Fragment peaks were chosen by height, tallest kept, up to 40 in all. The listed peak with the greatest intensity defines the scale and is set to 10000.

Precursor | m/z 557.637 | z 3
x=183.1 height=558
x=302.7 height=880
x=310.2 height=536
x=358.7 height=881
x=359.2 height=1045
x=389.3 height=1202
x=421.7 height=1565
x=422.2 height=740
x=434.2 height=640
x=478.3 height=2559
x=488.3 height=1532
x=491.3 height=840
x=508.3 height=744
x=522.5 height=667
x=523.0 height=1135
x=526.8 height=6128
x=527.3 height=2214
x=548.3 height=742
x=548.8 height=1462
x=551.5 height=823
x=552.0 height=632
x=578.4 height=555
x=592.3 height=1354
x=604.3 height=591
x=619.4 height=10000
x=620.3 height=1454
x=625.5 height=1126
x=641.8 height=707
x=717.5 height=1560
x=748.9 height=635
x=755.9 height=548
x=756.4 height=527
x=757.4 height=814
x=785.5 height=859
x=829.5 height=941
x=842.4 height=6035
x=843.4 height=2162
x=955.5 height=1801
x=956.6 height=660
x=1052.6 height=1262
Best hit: [TMTpro]-EGQPIGC[Carbamidomethyl]HVTLR
Certainty: almost certain
Elemental formula: C65[13C]7H120N20[15N]2O21S
Share of listed intensity explained: 71%
Bonds covered: 10 of 11
Precursor neutral mass: 1669.889 Da
Peak labels:
b3^2+	310.2
b4^2+	358.7
y3	389.3
y7^2+	421.7
b1	434.2
y8^2+	478.3
y4	488.3
b2	491.3
y9^2+	526.8
b8^2+	592.3
b3 or y11^2+	619.4
y5	625.5
b9^2+	641.8
b11^2+	748.9
y6	785.5
b5	829.5
y7	842.4
y7 isotope	843.4
y8	955.5
y8 isotope	956.6
y9	1052.6

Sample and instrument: Species: Streptomyces formicae. Sample conditions: material: whole-cell biomass; medium: SFM agar; time: 5 days growth. Enzyme: trypsin. The peptide ions were fragmented by CID; the mass spectrometer was Orbitrap Eclipse. Low-resolution MS/MS; allow 0.5 m/z on fragment masses.